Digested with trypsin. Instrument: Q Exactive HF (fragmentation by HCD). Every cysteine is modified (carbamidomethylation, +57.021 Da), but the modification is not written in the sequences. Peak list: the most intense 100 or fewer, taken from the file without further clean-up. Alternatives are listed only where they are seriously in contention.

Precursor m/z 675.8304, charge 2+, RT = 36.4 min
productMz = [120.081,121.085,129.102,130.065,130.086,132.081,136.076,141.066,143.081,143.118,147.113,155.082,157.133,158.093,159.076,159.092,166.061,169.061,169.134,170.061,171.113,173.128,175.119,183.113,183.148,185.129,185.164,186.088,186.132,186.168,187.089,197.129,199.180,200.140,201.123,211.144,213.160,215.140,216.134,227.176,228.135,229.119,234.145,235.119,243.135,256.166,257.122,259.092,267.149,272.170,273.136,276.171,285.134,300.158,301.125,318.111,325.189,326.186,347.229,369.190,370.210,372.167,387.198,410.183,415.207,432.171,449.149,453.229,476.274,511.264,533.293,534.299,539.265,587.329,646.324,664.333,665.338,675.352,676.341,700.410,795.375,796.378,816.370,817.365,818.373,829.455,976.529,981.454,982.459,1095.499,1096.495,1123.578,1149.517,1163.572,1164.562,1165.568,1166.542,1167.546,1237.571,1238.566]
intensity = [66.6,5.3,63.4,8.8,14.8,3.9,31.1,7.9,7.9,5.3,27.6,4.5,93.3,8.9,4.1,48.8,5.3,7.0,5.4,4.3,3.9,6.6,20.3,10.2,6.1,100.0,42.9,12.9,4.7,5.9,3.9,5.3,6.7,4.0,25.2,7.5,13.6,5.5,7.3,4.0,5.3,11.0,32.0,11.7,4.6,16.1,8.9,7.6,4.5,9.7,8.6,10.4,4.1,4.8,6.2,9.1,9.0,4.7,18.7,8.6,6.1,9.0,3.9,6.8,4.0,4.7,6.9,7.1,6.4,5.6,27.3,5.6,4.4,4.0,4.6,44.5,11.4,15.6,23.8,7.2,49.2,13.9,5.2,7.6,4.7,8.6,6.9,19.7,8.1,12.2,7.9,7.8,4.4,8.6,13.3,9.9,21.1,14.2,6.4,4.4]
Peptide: LAANWMMGELSK
Probability correct: 0.99
PTMs: none | Formula: C59H95N15O17S2 | Precursor error: -0.7 ppm | Bonds covered: 11 of 11 | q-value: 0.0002 | Neutral mass: 1349.646 Da
Peak assignments: 185.129 b2, 157.133 a2, 129.102 y1-18, 795.375 y7, 159.092 imm. W, 664.333 y6, 234.145 y2, 147.113 y1, 533.293 y5, 201.123 int(LS), 1166.542 y10, 981.454 y8, 347.229 y3, 256.166 b3, 130.086 y1-17, 1167.546 y10+i, 796.378 y7+i, 186.088 int(AN), 1095.499 y9, 665.338 y6+i, 183.113 int(LS-18), 318.111 int(MGE), 372.167 int(ANW), 257.122 int(AAN), 158.093 int(AN-28), 982.459 y8+i, 1096.495 y9+i, 143.081 int(AA), 216.134 y2-18, 449.149 int(MMGE), 173.128 int(LS-28), 476.274 y4, 1237.571 y11, 370.210 b4, 534.299 y5+i, 215.140 int(EL-28), 300.158 int(GEL), 186.132 b2+i, 432.171 int(NWM), 243.135 int(EL), 646.324 y6-18, 539.265 b5-17, 1238.566 y11+i, 1149.517 y10-17, 187.089 int(AN)+i